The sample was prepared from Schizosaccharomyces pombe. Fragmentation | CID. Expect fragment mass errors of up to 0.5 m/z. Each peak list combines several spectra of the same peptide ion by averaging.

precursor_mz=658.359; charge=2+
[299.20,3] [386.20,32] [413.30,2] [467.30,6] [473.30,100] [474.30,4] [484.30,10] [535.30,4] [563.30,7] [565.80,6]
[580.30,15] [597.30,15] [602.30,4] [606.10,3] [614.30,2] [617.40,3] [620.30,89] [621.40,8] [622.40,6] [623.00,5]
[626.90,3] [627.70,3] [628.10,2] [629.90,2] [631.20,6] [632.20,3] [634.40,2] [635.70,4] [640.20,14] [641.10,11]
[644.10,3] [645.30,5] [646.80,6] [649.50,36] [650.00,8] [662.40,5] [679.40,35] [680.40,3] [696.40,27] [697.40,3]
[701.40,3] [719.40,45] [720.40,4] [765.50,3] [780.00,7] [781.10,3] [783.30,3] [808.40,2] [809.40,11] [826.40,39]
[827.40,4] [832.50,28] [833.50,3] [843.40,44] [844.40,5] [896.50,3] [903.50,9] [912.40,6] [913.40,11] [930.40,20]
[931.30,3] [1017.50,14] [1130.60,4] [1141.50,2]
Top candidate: ANINALVFSPNR
Probability: 99%
Molecular formula: C58H94N18O17 | Theoretical neutral mass: 1314.7044 Da | Explained intensity: 82% | Source protein: Small ribosomal subunit protein RACK1 (cpc2, Q10281) | Protein positions: 234-245 | Taxon: Schizosaccharomyces pombe | Order not fixed by the main ion series: A1-N2, P10-N11
Matched peaks:
b3+	299.20
y3+	386.20
b4+	413.30
b5-NH3+	467.30
y4+	473.30
y4+ 13C	474.30
b5+	484.30
y10++	565.80
b6-NH3+	580.30
b6+	597.30
y5-H2O+	602.30
y5+	620.30
y5+ 13C	621.40
prec-H2O++	649.50
b7-NH3+	679.40
b7-NH3+ 13C	680.40
b7+	696.40
b7+ 13C	697.40
y6-H2O+	701.40
y6+	719.40
y6+ 13C	720.40
b8-NH3+	826.40
b8-NH3+ 13C	827.40
y7+	832.50
y7+ 13C	833.50
b8+	843.40
b8+ 13C	844.40
y8+	903.50
b9-H2O+	912.40
b9-NH3+	913.40
b9+	930.40
b9+ 13C	931.30
y9+	1017.50
y10+	1130.60
b11+	1141.50